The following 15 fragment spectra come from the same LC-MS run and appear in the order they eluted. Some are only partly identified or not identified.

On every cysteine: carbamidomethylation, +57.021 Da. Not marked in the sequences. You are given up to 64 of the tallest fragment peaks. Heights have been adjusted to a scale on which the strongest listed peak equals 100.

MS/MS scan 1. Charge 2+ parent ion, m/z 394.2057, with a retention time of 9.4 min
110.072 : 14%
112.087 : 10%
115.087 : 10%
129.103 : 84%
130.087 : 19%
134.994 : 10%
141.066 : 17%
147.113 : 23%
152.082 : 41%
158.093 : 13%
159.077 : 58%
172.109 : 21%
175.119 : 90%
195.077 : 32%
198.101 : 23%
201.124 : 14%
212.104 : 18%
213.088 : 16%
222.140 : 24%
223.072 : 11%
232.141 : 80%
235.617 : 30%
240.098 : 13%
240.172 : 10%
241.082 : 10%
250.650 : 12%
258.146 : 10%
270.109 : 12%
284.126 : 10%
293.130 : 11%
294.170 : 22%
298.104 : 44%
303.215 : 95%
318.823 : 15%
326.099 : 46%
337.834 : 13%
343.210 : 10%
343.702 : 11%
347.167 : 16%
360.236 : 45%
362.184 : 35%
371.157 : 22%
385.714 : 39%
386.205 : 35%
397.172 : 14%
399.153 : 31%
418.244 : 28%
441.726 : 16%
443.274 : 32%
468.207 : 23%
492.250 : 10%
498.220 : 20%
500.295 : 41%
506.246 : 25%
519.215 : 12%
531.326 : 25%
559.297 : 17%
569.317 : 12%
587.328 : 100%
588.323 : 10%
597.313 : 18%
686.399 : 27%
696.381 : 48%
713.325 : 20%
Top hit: no peptide assigned

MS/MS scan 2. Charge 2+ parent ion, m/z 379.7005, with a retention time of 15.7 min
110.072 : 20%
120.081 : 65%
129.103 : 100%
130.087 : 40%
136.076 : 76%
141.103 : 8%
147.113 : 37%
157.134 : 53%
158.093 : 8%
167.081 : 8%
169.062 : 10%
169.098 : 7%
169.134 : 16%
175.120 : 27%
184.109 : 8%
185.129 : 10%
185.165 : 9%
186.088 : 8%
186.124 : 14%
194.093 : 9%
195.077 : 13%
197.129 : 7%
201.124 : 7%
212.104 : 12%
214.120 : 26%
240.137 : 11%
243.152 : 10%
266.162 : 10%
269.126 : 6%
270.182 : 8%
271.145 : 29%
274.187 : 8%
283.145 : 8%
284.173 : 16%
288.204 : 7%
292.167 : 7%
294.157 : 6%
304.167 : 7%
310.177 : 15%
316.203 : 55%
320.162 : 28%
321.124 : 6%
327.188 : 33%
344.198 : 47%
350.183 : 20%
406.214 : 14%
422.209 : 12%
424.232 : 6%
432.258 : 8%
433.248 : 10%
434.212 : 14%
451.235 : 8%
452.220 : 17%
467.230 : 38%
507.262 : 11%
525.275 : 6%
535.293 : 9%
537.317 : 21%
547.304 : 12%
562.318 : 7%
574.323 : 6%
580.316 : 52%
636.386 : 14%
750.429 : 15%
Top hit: unassigned

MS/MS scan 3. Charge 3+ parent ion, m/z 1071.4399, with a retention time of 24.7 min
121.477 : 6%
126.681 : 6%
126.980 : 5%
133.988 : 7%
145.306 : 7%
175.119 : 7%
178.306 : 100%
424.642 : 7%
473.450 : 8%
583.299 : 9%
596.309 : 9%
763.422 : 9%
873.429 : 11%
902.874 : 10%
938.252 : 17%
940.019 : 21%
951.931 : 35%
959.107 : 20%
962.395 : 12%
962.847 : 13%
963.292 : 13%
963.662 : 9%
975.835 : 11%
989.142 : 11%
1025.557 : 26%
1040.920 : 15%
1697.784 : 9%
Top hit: no peptide assigned

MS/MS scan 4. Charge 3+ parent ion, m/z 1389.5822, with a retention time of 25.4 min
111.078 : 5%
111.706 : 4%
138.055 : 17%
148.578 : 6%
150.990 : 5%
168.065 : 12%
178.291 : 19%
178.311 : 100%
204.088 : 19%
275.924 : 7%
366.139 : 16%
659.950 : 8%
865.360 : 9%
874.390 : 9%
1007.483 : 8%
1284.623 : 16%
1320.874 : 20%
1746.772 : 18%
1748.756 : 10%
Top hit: unassigned

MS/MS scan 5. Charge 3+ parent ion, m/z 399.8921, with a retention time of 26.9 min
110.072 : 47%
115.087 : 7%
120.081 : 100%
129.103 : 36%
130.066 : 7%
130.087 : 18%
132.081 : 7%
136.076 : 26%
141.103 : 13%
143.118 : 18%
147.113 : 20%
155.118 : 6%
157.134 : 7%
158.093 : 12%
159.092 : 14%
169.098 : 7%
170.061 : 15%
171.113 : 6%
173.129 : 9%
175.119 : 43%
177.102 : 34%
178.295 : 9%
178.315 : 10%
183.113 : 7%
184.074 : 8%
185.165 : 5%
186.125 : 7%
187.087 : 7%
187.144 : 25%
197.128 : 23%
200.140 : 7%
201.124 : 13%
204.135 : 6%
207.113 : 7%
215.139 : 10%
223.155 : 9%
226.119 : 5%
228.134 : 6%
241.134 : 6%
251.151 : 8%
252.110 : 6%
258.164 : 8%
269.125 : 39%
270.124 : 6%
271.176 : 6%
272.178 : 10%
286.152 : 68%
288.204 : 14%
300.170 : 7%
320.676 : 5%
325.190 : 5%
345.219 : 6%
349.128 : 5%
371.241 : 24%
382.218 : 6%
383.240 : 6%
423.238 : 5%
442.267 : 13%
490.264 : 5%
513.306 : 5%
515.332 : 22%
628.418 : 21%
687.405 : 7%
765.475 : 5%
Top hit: GFNNHINLIR
P(correct): 0.50
Fragment matches: H immonium = 110.072; F immonium = 120.081; y1-NH3 = 158.093; y1 = 175.119; a2 = 177.102; b2-H2O = 187.087; y4²⁺ = 258.164; y2-NH3 = 271.176; y2 = 288.204; y6²⁺ = 383.240; y4 = 515.332; y5 = 628.418; y6 = 765.475

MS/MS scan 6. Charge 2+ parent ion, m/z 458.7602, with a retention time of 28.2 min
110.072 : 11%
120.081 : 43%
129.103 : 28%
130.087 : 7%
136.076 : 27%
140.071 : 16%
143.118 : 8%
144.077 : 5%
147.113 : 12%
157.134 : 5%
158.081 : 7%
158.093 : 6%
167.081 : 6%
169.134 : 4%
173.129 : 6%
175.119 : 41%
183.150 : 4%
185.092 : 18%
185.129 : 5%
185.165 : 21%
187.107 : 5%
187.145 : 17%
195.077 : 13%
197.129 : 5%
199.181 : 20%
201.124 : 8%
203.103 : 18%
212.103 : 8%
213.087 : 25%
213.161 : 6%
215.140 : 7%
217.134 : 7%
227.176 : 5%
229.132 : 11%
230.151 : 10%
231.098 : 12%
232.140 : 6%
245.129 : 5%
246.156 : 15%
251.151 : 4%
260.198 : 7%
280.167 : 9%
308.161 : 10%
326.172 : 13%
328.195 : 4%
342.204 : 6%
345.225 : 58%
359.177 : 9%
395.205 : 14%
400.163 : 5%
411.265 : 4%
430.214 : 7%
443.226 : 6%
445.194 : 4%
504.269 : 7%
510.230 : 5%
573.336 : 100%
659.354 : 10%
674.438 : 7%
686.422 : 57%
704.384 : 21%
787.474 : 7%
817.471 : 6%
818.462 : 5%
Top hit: ETLIDVAR
P(correct): 0.95
Fragment matches: y1-NH3 = 158.093; y1 = 175.119; int TL-CO = 187.145; int TL-H2O = 197.129; int LI-CO = 199.181; a2 = 203.103; b2-H2O = 213.087; int TL = 215.140; int LI = 227.176; y2-NH3 = 229.132; b2 = 231.098; y2 = 246.156; b3-H2O = 326.172; y3-NH3 = 328.195; int LID = 342.204; y3 = 345.225; y4-NH3 = 443.226; y5 = 573.336; y6 = 686.422; y7 = 787.474

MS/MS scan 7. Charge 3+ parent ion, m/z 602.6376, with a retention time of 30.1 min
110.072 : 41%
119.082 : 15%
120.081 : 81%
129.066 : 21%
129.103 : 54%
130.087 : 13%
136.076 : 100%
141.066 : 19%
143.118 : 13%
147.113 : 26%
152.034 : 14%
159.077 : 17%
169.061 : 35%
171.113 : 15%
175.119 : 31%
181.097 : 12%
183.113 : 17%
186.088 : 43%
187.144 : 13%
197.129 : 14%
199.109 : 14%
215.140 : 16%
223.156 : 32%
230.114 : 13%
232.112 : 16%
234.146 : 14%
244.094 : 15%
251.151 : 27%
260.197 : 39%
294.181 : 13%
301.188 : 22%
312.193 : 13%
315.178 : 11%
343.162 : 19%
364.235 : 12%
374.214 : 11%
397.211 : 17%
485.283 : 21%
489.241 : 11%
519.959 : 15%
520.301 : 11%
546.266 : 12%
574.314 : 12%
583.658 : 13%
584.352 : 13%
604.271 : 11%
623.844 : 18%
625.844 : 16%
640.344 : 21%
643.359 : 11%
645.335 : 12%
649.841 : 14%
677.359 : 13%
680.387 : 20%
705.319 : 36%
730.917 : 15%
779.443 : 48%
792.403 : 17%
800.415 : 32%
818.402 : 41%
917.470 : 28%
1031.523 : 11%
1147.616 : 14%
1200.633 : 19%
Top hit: no reliable match
Seems to contain ions of: HILLKPSVVLTDDQAR (3+), giving y1 = 175.119; b2 = 251.151; b3 = 364.235; y3 = 374.214; y4 = 489.241; y5 = 604.271; y6 = 705.319; y7 = 818.402; y8 = 917.470

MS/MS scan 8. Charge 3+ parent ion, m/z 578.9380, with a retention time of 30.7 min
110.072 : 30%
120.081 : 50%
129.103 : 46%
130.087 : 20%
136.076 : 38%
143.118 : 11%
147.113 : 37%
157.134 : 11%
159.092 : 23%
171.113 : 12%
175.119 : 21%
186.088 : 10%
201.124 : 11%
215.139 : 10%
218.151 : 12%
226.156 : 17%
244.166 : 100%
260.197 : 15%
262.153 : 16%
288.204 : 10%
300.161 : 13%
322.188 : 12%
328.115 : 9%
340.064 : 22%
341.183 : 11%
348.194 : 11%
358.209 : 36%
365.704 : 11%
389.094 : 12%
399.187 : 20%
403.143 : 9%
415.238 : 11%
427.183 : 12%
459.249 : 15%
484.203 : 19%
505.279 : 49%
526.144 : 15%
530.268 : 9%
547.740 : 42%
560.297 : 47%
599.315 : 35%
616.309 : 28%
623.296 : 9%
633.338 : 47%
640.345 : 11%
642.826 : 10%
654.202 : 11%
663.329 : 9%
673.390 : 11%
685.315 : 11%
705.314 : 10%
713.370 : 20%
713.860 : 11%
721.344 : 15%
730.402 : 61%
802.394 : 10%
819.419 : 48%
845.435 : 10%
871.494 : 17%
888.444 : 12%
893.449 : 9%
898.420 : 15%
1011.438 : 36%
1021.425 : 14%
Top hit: none found

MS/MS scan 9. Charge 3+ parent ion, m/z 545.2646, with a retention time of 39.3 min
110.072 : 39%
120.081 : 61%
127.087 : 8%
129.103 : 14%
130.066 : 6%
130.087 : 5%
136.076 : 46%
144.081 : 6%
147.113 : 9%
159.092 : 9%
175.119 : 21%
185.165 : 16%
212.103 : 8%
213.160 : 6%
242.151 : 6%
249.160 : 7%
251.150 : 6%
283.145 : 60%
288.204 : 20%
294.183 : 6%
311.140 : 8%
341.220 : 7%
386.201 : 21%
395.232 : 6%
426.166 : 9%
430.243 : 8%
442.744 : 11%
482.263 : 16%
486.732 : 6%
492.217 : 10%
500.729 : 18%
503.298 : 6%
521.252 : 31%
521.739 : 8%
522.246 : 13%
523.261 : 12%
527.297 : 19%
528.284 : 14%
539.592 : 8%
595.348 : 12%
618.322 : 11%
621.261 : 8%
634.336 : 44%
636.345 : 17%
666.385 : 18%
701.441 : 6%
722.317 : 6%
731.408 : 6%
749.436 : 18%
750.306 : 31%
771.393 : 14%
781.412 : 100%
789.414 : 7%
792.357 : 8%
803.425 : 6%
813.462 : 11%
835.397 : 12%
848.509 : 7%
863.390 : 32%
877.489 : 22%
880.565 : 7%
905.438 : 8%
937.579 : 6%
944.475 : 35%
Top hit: RYGDEELHLCVSR
P(correct): 0.99
Fragment matches: H immonium = 110.072; Y immonium = 136.076; y1 = 175.119; b5²⁺ = 311.140; y6²⁺ = 386.201; y7²⁺ = 442.744; b4 = 492.217; b8²⁺ = 500.729; y4 = 521.252; precursor-NH3³⁺ = 539.592; b5 = 621.261; y5 = 634.336; a6 = 722.317; b6 = 750.306; y6 = 771.393; a7 = 835.397; b7 = 863.390

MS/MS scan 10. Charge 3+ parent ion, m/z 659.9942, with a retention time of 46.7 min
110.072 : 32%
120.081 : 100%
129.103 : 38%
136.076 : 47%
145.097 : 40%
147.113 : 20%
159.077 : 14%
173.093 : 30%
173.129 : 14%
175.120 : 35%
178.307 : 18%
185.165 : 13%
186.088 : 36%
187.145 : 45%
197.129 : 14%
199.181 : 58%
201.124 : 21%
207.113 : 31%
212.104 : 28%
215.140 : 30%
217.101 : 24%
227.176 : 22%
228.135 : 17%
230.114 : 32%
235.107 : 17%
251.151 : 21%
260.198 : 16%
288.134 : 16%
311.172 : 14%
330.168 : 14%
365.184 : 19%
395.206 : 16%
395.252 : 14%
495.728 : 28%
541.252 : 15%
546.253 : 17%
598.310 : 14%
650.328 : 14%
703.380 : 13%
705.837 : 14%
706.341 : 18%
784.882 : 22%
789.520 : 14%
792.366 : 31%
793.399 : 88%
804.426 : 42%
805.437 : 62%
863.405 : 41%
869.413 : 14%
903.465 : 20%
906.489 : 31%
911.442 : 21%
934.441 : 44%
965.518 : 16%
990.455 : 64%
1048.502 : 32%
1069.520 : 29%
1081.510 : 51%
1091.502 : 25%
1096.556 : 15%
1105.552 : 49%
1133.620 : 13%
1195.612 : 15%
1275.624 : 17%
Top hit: TAGYPNVNIHNFTTSWR
P(correct): 0.90
Fragment matches: H immonium = 110.072; F immonium = 120.081; Y immonium = 136.076; a2 = 145.097; b2 = 173.093; y1 = 175.120; b3-H2O = 212.104; b3 = 230.114; int PNV = 311.172; y5 = 650.328; b13-H2O²⁺ = 706.341; y13-NH3²⁺ = 784.882; y13²⁺ = 793.399; y7 = 911.442; y8 = 1048.502; y10 = 1275.624

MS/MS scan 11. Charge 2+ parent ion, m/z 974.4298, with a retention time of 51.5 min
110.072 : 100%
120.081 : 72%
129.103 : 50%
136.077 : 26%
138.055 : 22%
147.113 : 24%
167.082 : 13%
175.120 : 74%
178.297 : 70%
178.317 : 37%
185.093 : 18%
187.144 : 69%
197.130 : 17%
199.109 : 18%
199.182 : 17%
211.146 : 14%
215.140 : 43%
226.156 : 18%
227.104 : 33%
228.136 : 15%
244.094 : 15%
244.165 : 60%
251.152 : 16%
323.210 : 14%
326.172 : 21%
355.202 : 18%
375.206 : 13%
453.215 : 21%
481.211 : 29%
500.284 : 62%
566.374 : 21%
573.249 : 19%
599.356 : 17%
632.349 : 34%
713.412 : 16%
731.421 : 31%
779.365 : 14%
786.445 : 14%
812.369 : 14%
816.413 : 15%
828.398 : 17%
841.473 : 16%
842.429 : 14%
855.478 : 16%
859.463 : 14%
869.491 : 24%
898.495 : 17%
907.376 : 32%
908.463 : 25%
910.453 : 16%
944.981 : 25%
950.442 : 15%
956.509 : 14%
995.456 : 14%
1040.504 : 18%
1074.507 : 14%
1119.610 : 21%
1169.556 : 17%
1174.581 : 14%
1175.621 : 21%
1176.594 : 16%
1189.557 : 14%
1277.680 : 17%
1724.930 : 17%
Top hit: unassigned

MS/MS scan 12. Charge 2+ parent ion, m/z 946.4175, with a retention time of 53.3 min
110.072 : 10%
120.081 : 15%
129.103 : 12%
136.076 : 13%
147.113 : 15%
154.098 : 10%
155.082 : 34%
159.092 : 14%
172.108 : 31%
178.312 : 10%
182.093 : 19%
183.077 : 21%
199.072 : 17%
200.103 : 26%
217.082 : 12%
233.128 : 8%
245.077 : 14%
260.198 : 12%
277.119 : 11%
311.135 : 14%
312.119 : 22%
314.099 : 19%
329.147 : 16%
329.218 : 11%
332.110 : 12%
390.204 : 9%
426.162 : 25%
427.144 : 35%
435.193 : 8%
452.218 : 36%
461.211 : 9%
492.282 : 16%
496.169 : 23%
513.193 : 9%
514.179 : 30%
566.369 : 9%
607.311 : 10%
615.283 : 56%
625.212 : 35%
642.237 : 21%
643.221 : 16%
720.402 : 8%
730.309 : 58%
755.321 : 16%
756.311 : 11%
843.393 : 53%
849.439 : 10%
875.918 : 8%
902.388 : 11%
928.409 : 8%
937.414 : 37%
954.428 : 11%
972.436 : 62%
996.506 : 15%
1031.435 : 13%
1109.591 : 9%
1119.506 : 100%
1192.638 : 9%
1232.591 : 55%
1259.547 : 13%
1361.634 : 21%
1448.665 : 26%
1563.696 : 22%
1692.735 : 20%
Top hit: no peptide assigned

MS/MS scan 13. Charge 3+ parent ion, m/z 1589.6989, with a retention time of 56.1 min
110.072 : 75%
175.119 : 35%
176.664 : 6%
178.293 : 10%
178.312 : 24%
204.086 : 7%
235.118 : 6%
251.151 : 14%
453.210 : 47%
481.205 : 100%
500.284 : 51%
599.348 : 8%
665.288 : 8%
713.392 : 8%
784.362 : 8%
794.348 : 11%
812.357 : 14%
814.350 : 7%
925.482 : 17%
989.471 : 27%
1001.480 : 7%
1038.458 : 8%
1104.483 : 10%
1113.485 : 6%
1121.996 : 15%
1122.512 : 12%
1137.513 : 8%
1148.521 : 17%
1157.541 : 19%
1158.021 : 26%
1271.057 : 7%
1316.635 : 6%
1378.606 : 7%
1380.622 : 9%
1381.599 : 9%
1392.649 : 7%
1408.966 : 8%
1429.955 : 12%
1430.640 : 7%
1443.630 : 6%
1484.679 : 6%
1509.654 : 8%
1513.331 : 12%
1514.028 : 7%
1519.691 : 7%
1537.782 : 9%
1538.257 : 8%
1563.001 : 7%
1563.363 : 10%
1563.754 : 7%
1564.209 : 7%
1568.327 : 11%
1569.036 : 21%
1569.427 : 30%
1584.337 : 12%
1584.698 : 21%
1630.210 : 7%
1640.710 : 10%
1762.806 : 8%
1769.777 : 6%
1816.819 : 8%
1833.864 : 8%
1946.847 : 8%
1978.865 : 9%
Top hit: DDLHPSFPEVSFFHSEENKAPESEELEMEFEDM[+15.9949]ENVPLDR
P(correct): 0.90
Fragment matches: H immonium = 110.072; y1 = 175.119; int HP = 235.118; int LH = 251.151; a4 = 453.210; b4 = 481.205; y4 = 500.284; y5 = 599.348; b6 = 665.288; y6 = 713.392; a7 = 784.362; b7-H2O = 794.348; b7 = 812.357; y8 = 989.471; b9 = 1038.458; y9 = 1104.483; b19-NH3²⁺ = 1113.485; b19²⁺ = 1121.996; b10 = 1137.513; b20-H2O²⁺ = 1148.521; b20²⁺ = 1157.541; b24²⁺ = 1378.606; y11 = 1380.622; y12 = 1509.654; b27²⁺ = 1564.209; y13 = 1640.710

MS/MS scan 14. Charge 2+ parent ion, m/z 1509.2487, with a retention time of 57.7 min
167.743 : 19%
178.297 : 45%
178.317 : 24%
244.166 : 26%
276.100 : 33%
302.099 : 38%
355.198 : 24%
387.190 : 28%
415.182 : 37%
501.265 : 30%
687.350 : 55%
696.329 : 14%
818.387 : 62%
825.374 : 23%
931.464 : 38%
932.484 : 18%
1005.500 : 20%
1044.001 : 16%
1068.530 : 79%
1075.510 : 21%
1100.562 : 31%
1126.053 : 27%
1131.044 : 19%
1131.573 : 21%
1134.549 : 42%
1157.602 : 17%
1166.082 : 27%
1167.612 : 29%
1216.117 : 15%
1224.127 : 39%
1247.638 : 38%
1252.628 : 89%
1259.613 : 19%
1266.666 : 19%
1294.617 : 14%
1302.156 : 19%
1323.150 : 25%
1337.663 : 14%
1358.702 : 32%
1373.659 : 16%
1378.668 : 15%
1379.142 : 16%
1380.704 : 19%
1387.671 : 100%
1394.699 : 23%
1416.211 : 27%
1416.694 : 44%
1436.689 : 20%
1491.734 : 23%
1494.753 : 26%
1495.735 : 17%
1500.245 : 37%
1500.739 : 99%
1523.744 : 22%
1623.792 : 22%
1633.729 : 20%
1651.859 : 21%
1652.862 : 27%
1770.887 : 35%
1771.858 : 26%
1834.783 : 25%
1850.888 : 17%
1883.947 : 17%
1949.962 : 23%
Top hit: ADDIVGPVTHEIFENNVVHLMWQEPK
P(correct): 0.99
Fragment matches: y2 = 244.166; b3 = 302.099; y3-H2O = 355.198; a4 = 387.190; b4 = 415.182; y4 = 501.265; y5 = 687.350; y6 = 818.387; y7 = 931.464; b10 = 1005.500; b19²⁺ = 1044.001; y8 = 1068.530; y17²⁺ = 1075.510; b20²⁺ = 1100.562; y18²⁺ = 1126.053; b11 = 1134.549; b21²⁺ = 1166.082; y9 = 1167.612; y20²⁺ = 1224.127; b12 = 1247.638; y21²⁺ = 1252.628; y10 = 1266.666; y22²⁺ = 1302.156; b23²⁺ = 1323.150; y23²⁺ = 1358.702; b24-H2O²⁺ = 1378.668; b24-NH3²⁺ = 1379.142; y11 = 1380.704; b24²⁺ = 1387.671; b13 = 1394.699; y24²⁺ = 1416.211; y12 = 1494.753; a14 = 1495.735; precursor-H2O²⁺ = 1500.245; precursor-NH3²⁺ = 1500.739; b14 = 1523.744; y13 = 1623.792; y14 = 1770.887; b17 = 1850.888; y15 = 1883.947; b18 = 1949.962

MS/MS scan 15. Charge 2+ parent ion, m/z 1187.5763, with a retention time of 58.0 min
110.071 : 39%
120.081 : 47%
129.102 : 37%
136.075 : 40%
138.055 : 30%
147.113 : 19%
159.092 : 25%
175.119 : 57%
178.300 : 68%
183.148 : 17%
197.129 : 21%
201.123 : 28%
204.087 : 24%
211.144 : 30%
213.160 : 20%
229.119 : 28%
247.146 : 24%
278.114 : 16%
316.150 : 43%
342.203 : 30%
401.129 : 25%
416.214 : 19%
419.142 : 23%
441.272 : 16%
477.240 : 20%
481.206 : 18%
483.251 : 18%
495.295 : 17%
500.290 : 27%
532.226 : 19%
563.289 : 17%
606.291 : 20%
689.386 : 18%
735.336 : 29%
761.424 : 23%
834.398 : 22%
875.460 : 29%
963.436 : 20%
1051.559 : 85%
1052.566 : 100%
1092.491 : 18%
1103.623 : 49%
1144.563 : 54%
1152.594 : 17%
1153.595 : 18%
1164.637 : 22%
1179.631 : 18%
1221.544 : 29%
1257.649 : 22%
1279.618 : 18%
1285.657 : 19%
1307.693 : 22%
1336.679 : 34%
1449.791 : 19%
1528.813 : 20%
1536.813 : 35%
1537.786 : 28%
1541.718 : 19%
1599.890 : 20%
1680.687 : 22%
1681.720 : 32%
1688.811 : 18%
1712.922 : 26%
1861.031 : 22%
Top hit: no reliable match

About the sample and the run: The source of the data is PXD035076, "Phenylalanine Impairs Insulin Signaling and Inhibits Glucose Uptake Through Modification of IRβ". Sample source (organism): Homo sapiens. Digestion protease: trypsin. The instrument was Orbitrap Fusion Lumos, and the fragmentation method was HCD.